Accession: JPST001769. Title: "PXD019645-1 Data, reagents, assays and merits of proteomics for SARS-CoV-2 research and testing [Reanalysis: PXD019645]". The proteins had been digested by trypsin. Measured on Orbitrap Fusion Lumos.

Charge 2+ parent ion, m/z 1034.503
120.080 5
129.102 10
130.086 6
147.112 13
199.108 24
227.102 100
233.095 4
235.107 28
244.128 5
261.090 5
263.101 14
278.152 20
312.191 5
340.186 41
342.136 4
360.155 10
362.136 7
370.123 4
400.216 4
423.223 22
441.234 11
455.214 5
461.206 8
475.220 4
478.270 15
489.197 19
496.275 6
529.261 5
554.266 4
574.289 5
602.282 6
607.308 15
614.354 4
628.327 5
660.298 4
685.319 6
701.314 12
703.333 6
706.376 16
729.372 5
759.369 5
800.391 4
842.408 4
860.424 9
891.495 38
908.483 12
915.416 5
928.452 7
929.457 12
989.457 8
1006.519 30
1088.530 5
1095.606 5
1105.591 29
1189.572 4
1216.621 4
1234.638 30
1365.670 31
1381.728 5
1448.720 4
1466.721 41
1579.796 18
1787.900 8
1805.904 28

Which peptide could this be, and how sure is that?
DFPELTMEVDGKVESIMK
Match probability: 99%

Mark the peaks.
147.112: y1
278.152: y2
478.270: y4
607.308: y5
706.376: y6
891.495: y8
1006.519: y9
1105.591: y10
1234.638: y11
1365.670: y12
1466.721: y13
1579.796: y14
1805.904: y16
263.101: b2
360.155: b3
489.197: b4
602.282: b5
703.333: b6
129.102: y1-H2O
130.086: y1-NH3
1216.621: y11-H2O
1448.720: y13-H2O
1787.900: y16-H2O
685.319: b6-H2O
235.107: a2
461.206: a4
574.289: a5
199.108: internal PE-CO
227.102: internal PE
233.095: internal TM
261.090: internal ME
340.186: internal PEL
362.136: internal TME
400.216: internal VDGK
441.234: internal PELT
475.220: internal ELTM
701.314: internal PELTME
120.080: F immonium

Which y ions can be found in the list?
y1, y2, y4, y5, y6, y8, y9, y10, y11, y12, y13, y14 and y16.

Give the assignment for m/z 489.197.
The ion b4 accounts for m/z 489.197: the first 4 residues (DFPE), charge 1+.

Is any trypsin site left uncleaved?
Cleavage was missed after K12, for a total of 1.